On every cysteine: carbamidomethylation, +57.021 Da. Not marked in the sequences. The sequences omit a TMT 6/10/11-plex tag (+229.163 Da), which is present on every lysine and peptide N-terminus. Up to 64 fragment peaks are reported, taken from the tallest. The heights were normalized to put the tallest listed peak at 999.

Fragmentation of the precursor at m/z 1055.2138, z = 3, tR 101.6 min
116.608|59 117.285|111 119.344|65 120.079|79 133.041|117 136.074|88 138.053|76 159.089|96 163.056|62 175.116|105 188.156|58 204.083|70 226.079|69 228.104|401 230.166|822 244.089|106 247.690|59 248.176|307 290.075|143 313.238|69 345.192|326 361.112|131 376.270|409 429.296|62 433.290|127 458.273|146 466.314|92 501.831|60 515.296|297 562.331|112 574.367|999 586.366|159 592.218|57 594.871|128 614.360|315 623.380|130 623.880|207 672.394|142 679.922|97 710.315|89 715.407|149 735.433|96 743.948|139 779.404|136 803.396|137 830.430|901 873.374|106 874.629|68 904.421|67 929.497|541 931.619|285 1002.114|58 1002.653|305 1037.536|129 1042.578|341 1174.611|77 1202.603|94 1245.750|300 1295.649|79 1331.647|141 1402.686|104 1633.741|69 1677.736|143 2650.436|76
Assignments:
376.270: y1
574.367: y3
931.619: y4
466.314: y4^2+
1002.653: y5
501.831: y5^2+
594.871: y6^2+
1245.750: y7
623.380: y7^2+
679.922: y8^2+
743.948: y9^2+
345.192: b1
458.273: b2
515.296: b3
614.360: b4
715.407: b5
830.430: b6
929.497: b7
1042.578: b8
1202.603: b9
1331.647: b10
1402.686: b11
1677.736: b13
735.433: y9-NH3^2+
586.366: a4
1174.611: a9
244.089: int. DQ
290.075: int. CE
361.112: int. CEA
429.296: int. AK
672.394: int. GWAK
133.041: C(cam) immonium
159.089: W immonium
230.166: intact tag
Match: DLGVTDVLCEACDQLGWAKPTK
Reliability: almost certain, 99%
Other contenders: none
Precursor mass error: -14.7 ppm
Matched intensity: 72%
Cleavages seen: 19 of 21
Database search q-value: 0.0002
Source protein: Probable ATP-dependent RNA helicase DDX47 (Ddx47, Q9CWX9)
Protein positions: 28-49
Taxon: Mus musculus
Observed mass: 3162.620 Da
Order not fixed by the main ion series: C12-D13, P20-T21

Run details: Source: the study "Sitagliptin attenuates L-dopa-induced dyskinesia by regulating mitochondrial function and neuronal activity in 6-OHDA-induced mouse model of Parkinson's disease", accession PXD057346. Organism of origin: Mus musculus. Experimental condition: run type: fraction series; material: striatum; mixed conditions: vehicle + L-dopa and sitagliptin + L-dopa; fraction: fraction 11. enzyme=trypsin. Measured on Orbitrap Exploris 240 (HCD).